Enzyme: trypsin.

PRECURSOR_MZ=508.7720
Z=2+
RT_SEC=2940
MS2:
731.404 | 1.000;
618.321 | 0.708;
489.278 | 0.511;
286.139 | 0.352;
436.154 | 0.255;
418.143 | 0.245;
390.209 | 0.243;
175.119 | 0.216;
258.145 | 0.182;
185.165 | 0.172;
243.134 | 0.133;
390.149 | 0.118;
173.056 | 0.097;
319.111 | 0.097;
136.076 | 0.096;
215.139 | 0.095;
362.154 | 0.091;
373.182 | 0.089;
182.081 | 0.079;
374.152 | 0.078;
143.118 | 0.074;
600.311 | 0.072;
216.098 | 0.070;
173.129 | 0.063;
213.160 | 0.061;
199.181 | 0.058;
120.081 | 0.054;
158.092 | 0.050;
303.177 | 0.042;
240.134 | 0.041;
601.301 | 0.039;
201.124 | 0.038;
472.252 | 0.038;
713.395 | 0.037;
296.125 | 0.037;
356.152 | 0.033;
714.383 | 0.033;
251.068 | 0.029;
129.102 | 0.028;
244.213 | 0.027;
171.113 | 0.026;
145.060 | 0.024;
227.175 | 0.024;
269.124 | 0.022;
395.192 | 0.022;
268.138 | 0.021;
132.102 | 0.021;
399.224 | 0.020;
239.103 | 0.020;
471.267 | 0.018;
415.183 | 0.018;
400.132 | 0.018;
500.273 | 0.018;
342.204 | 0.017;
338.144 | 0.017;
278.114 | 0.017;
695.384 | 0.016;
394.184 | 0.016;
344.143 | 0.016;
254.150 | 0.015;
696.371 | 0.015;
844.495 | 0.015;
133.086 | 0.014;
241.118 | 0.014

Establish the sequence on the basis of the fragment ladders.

Precursor m/z 508.7720, charge 2+, neutral mass 1015.529 Da.

Reading from the C-terminal end, the y series starts at water plus a proton (19.018):
y1 175.119: +156.101 = R
y2 303.177: +128.058 = Q
y3 390.209: +87.032 = S
y4 489.278: +99.069 = V
y5 618.321: +129.043 = E
y6 731.404: +113.083 = L/I
y7 844.495: +113.091 = L/I
Interval from the last y ion to the full peptide (MH+): 172.04 = a gap, perhaps D + G

Take a proton (1.007) as the start and read the b series from the N-terminus:
b2 173.056: +172.049 = a gap, perhaps D + G
b3 286.139: +113.083 = L/I
b4 399.224: +113.085 = L/I

Combined: <172.049>LLEVSQR. These steps give only the mass of each gap. L stands for leucine or isoleucine, which have the same mass.

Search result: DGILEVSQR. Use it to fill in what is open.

Gap 172.049 -> DG (172.048)
The peptide's calculated mass is 1015.530 Da.

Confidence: 99%
Assignments: int(GI-CO) (143.118), a2 (145.060), y1-NH3 (158.092), int(GI) (171.113), b2 (173.056), y1 (175.119), int(IL-CO) (199.181), int(LE-CO) (215.139), int(SQ) (216.098), int(IL) (227.175), int(LE) (243.134), a3 (258.145), b3 (286.139), y2 (303.177), int(LEV) (342.204), y3-NH3 (373.182), y3 (390.209), b4 (399.224), y4-H2O (471.267), y4-NH3 (472.252), y4 (489.278), y5-H2O (600.311), y5 (618.321), y6-H2O (713.395), y6-NH3 (714.383), y6 (731.404), y7 (844.495)